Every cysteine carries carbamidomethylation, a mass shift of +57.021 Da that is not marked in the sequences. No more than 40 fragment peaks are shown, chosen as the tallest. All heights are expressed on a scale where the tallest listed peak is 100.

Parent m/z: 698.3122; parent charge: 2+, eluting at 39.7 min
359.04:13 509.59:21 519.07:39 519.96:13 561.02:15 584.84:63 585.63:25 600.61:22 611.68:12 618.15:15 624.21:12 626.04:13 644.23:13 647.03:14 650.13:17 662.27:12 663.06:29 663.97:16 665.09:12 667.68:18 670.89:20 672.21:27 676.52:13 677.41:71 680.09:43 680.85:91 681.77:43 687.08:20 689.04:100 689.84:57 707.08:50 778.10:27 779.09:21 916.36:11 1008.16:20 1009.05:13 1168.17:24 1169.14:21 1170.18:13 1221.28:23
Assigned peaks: 359.04 = y3; 519.07 = y4; 650.13 = y5; 707.08 = y6; 778.10 = y7; 1008.16 = y9; 1168.17 = y10; 584.84 = y10(2+); 618.15 = b5; 1221.28 = b11; 519.96 = y4 13C; 1009.05 = y9 13C; 1169.14 = y10 13C
Match: NICTEAGMCAIR (prob. 99%)
Mods: only the fixed ones; Elemental formula: C54H94N18O19S3; Precursor mass error: -0.5 ppm; Bond coverage: 8 of 11; Neutral mass: 1394.610 Da

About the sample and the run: Digestion was done with trypsin. Which fragmentation method? CID. Fragments were measured at unit resolution, so match them within 0.5 m/z.